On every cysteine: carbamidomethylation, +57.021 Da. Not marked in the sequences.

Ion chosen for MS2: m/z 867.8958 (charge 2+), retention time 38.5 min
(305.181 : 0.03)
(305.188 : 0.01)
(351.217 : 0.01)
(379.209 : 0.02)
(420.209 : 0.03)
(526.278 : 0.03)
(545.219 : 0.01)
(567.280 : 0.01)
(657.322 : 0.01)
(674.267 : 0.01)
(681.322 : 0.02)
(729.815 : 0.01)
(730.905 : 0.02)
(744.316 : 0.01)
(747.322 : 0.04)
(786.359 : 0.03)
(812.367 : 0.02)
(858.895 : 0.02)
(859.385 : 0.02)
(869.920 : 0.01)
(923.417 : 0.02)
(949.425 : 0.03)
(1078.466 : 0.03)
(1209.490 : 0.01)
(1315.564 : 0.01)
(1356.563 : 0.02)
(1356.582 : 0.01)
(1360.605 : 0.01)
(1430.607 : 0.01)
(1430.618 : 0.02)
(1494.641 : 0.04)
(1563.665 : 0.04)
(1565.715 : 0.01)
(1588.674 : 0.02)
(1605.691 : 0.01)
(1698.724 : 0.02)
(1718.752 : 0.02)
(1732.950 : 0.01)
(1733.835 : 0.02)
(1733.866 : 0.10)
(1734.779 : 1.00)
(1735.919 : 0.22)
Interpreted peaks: 305.181 = y3+, 351.217 = a4+, 379.209 = b4+, 420.209 = y4+, 526.278 = b5+, 545.219 = int(HFME), 567.280 = y5+, 657.322 = b6+, 681.322 = y6+, 744.316 = b13++, 747.322 = y12++, 786.359 = b7+, 812.367 = y7+, 858.895 = p-H2O++, 859.385 = p-NH3++, 923.417 = b8+, 949.425 = y8+, 1078.466 = y9+, 1209.490 = y10+, 1315.564 = b11+, 1356.563 = y11+, 1430.607 = b12+, 1588.674 = b14+, 1734.779 = p+
Hits:
  GLAHFMEHMNFN[+0.9840]GTK (prob. 99%)
Modifications: deamidation on N12; Monoisotopic mass: 1733.7654 Da; Mass error: +6.7 ppm; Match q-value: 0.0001

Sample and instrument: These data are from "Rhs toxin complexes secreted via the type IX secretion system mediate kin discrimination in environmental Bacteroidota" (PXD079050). Organism(s): Chryseobacterium nematophagum. Experimental condition: material: culture supernatant (secreted proteins); time: overnight culture; extract: TCA precipitation. Digestion: trypsin. Recorded on timsTOF HT.